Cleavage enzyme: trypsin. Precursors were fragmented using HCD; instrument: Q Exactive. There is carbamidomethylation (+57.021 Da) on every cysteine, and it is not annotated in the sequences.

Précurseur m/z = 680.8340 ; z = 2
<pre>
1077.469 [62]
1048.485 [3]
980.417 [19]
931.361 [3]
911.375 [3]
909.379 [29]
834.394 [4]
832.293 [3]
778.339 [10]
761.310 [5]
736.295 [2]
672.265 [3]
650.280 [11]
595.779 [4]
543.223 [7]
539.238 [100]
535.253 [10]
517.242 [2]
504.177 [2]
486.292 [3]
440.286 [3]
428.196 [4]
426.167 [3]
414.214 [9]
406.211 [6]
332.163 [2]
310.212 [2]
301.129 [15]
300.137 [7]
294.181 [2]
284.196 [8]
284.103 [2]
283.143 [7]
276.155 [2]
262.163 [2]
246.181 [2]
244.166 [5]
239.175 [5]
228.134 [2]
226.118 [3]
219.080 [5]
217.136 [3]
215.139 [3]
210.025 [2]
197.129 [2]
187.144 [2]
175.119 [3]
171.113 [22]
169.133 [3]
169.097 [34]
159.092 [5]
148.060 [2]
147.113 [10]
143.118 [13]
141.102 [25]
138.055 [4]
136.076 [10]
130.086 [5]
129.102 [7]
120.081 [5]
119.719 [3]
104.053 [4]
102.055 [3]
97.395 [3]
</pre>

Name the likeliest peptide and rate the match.
1. GLIPAMQDECVK	0.99

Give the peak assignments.
147.11: y1, 246.18: y2, 406.21: y3, 535.25: y4, 650.28: y5, 778.34: y6, 909.38: y7, 980.42: y8, 1077.47: y9, 539.24: y9²⁺, 595.78: y10²⁺, 171.11: b2, 284.20: b3, 129.10: y1-H2O, 130.09: y1-NH3, 517.24: y4-H2O, 761.31: y6-NH3, 143.12: a2, 141.10: PA-CO internal, 169.10: PA internal, 300.14: PAM internal, 428.20: PAMQ internal, 504.18: MQDE internal, 543.22: PAMQD internal, 672.27: PAMQDE internal, 102.06: Imm-E, 104.05: Imm-M

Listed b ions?
b2 and b3.

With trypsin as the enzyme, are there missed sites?
The peptide contains none.